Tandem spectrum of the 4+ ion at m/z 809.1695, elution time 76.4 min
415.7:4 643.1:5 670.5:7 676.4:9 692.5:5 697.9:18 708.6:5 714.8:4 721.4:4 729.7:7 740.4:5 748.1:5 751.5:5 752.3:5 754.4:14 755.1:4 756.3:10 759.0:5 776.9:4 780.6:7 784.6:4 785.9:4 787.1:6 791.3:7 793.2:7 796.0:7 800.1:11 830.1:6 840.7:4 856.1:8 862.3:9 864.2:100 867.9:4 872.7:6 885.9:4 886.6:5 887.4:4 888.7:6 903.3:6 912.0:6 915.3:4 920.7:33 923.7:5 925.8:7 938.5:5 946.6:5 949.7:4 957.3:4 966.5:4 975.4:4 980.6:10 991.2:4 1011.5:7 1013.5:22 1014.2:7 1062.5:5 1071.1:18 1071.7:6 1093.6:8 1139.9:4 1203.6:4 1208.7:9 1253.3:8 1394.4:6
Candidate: AELEKDYMIDWITNQVVQNITPDLEKK (0.99)
Modifications: none
Molecular formula: C144H229N35O47S
Error: +5.0 ppm
Explained intensity: 50%
Bond coverage: 7 of 26
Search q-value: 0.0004
Precursor neutral mass: 3232.649 Da
Fragment ions: 676.4: y17+++, 697.9: b11++, 754.4: b12++, 756.3: y13++, 862.3: b14++, 864.2: y15++, 920.7: y16++, 980.6: b8+, 1013.5: y17++, 1071.1: y18++, 1093.6: b9+, 1208.7: b10+, 1253.3: b21++

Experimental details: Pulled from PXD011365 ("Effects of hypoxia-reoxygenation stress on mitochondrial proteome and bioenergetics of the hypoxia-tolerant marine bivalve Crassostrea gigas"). Origin (species): Magallana gigas. Sample conditions: material: gill mitochondria. The proteins underwent trypsin digestion. Fragmentation was carried out by CID. Fragments were measured at unit resolution, so match them within 0.5 m/z.